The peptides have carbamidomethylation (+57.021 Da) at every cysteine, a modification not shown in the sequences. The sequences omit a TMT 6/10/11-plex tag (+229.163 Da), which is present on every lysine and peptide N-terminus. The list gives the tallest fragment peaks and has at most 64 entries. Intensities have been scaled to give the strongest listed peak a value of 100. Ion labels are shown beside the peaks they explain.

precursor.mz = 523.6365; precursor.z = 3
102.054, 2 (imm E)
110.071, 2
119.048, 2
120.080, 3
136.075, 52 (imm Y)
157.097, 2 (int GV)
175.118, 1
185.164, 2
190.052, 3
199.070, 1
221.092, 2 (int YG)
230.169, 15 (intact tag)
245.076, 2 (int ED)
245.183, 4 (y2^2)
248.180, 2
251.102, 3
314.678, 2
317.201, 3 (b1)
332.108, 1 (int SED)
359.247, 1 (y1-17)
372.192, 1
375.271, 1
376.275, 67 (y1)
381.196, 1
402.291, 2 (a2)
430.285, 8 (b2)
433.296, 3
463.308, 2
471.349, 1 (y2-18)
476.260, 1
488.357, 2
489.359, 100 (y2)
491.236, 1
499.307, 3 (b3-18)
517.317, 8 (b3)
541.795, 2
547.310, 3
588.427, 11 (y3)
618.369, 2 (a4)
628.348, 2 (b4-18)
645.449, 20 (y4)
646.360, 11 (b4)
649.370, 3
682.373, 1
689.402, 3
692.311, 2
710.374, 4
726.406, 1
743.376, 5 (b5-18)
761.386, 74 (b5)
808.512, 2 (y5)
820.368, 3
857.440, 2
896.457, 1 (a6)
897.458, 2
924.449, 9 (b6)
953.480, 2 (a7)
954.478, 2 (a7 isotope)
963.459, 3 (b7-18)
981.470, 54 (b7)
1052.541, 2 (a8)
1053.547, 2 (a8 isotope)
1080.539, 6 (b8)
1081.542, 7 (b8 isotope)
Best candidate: SLSEDYGVLK
Posterior probability: 99%
PTMs: only the fixed ones; Explained intensity: 89%; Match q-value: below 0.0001; From protein: Peroxiredoxin-2 (PRDX2, A0ABI8ARQ5); Protein positions: 110-119; Measured neutral mass: 1567.888 Da

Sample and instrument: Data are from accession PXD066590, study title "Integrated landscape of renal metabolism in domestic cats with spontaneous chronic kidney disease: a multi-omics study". The specimen is from Felis catus. The sample: material: kidney cortex. The digesting enzyme was trypsin. Acquisition instrument: Orbitrap Fusion Lumos.